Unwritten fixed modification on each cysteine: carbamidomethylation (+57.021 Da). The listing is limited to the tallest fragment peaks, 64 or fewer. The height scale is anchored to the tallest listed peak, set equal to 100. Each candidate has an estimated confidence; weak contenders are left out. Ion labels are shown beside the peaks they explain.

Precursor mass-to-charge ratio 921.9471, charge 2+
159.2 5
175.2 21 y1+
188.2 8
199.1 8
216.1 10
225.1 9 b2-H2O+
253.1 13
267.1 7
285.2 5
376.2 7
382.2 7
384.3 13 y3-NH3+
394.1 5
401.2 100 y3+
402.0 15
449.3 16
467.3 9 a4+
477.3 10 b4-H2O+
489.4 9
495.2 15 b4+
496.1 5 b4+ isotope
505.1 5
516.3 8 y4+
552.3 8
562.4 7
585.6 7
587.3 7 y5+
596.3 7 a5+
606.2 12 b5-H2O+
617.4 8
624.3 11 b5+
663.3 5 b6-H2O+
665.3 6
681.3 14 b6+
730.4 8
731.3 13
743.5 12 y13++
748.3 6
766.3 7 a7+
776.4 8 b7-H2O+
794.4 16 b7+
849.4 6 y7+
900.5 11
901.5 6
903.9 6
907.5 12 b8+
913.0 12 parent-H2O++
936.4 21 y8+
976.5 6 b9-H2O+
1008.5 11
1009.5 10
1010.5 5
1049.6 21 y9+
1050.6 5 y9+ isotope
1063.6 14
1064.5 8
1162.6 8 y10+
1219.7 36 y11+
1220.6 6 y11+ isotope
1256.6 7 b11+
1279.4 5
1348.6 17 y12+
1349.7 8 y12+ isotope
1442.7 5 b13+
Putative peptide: EIDHEGLISYVADPER - confident, 99%
Formula: C80H123N21O29
Theoretical neutral mass: 1841.8796 Da
Error: +0.0 ppm
Bonds covered: 11 of 15
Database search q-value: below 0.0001
Source protein: Cobaltochelatase, CobN subunit (cobN, A0QZ17)
Residues: 308-323
Species: Mycolicibacterium smegmatis
Residues whose order the peaks leave open: E1-D3, Y10-V11, P14-E15

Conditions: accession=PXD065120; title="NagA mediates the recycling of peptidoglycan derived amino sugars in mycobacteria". Sampled organism(s): Mycolicibacterium smegmatis. Recorded for this sample: material: whole cells; medium: Middlebrook 7H9; time: mid-exponential phase (OD600 0.8); genotype: wild type. Proteolysis was carried out with trypsin. Instrument | Orbitrap Fusion. The fragment scans are low resolution (about ±0.5 m/z).